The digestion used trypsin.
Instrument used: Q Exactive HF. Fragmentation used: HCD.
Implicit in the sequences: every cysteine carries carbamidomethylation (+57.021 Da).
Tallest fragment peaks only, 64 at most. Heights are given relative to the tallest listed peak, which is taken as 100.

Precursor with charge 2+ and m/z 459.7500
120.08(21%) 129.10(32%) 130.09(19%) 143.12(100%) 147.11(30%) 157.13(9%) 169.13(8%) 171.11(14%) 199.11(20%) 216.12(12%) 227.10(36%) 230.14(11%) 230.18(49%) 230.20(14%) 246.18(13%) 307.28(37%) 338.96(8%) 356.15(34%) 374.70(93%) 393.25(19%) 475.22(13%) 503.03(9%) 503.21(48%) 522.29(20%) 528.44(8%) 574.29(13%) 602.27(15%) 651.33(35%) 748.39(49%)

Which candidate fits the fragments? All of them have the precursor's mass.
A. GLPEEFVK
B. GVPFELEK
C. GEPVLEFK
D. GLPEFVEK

Option A, GLPEEFVK. b and y ions matched in the spectrum: 8 for A, 1 for B, 1 for C and 6 for D.

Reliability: 99%
Peak assignments: y1 (147.11); y2 (246.18); y3 (393.25); y4 (522.29); y5 (651.33); y6 (748.39); y6++ (374.70); b2 (171.11); y1-H2O (129.10); y1-NH3 (130.09); a2 (143.12); internal-PE-CO (199.11); internal-PE (227.10); internal-PEE (356.15); internal-PEEF (503.21); immonium F (120.08)